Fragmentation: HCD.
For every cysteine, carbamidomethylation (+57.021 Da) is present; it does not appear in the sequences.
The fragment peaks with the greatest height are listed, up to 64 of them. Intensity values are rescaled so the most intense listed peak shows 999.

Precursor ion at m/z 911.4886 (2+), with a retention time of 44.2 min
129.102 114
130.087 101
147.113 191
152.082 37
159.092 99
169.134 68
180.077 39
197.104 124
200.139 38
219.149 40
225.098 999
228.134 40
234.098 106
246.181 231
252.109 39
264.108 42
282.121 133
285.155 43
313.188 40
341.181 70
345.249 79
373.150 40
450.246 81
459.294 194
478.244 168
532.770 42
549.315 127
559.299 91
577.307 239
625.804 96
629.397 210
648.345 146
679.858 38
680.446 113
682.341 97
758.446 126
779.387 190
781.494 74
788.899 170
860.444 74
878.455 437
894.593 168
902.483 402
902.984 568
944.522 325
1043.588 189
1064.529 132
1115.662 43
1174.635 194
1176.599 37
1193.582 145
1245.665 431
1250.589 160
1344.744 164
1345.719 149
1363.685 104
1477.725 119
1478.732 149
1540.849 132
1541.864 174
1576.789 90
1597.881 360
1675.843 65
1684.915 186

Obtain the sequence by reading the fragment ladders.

In neutral form, the 2+ precursor at m/z 911.4886 has a mass of 1820.963 Da.

y ions, from the C-terminus, starting at water plus a proton (19.018):
y1 147.113: +128.095 = K
y2 246.181: +99.068 = V
y3 345.249: +99.068 = V
y4 459.294: +114.045 = N
y6 629.397: +170.103 = a gap that may be A + V, or G + L/I (this step gives no order)
y7 758.446: +129.049 = E
y8 944.522: +186.076 = W
y9 1043.588: +99.066 = V
y10 1174.635: +131.047 = M
y11 1245.665: +71.030 = A
y12 1344.744: +99.079 = V
y14 1540.849: +196.105 = a gap that may be P + V (this step gives no order)
y15 1597.881: +57.032 = G
y16 1684.915: +87.034 = S
From the end of the y ladder to the whole peptide (MH+): 137.05 = H

b-ion series, N-terminus onward, starting at 1.007 (a proton):
b2 225.098: +224.091 = a gap that may be H + S (this step gives no order)
b3 282.121: +57.023 = G
b5 478.244: +196.123 = a gap that may be P + V (this step gives no order)
b6 577.307: +99.063 = V
b7 648.345: +71.038 = A
b8 779.387: +131.042 = M
b9 878.455: +99.068 = V
b10 1064.529: +186.074 = W
b11 1193.582: +129.053 = E
b12 1250.589: +57.007 = G
b13 1363.685: +113.096 = L/I
b14 1477.725: +114.040 = N
b15 1576.789: +99.064 = V
b16 1675.843: +99.054 = V
Delta mass, final b ion to full peptide (MH+ minus water): 128.12 = K

Partial sequence: HSG<gap 196.123>VAMVWEGLNVVK. Mass does not tell L from I, so L stands for either.

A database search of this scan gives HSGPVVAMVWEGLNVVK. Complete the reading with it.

PV weighs 196.121, for the gap of 196.123.
Total: 1820.961 Da calculated, 1820.963 Da from the precursor.

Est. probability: 99%
Fragment assignments:
129.102 y_1-H2O
130.087 y_1-NH3
147.113 y_1
159.092 imm W
197.104 a_2
200.139 internal-LN-CO
225.098 b_2
228.134 internal-LN
246.181 y_2
264.108 b_3-H2O
282.121 b_3
285.155 internal-GLN
313.188 internal-NVV
341.181 internal-SGPV
345.249 y_3
373.150 internal-WEG
450.246 a_5
459.294 y_4
478.244 b_5
532.770 b_10(2+)
549.315 a_6
559.299 b_6-H2O
577.307 b_6
625.804 b_12(2+)
629.397 y_6
648.345 b_7
682.341 b_13(2+)
758.446 y_7
779.387 b_8
788.899 b_15(2+)
860.444 b_9-H2O
878.455 b_9
902.483 p-H2O(2+)
902.984 p-NH3(2+)
944.522 y_8
1043.588 y_9
1064.529 b_10
1174.635 y_10
1193.582 b_11
1245.665 y_11
1250.589 b_12
1344.744 y_12
1363.685 b_13
1477.725 b_14
1478.732 b_14 iso1
1540.849 y_14
1541.864 y_14 iso1
1576.789 b_15
1597.881 y_15
1675.843 b_16
1684.915 y_16